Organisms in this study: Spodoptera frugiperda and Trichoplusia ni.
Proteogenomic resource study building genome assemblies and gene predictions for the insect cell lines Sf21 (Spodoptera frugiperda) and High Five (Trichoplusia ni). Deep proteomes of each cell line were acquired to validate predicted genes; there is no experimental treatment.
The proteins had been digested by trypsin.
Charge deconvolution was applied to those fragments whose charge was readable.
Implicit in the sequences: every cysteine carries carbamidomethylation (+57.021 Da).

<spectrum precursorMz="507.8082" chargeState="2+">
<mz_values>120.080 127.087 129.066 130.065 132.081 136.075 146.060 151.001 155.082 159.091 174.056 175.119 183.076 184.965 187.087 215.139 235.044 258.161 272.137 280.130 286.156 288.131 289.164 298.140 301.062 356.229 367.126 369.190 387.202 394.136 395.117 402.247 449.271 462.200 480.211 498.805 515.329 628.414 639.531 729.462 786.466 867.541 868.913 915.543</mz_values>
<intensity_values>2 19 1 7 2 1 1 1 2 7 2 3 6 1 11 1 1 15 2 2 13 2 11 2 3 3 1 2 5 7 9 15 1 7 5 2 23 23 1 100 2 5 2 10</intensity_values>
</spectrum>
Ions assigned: 175.12 is y1, 289.16 is y3, 402.25 is y4, 515.33 is y5, 628.41 is y6, 729.46 is y7, 915.54 is y8, 286.16 is b2, 387.20 is b3, 272.14 is y3-NH3, 356.23 is y7-H2O(2+), 449.27 is y8-H2O(2+), 369.19 is b3-H2O, 258.16 is a2, 498.81 is prec-H2O(2+), 215.14 is internal TL, 159.09 is imm(W)
ID: VWTLLLGGR
Certainty: very high
Mods: none
Chemical formula: C48H79N13O11
Cleavages seen: 7 of 8
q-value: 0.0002
Protein match: Nuclear pore complex protein Nup98-Nup96 (LOC113508908, A0A7E5X573)
Residues: 1391-1399
Order not shown by the fragments: none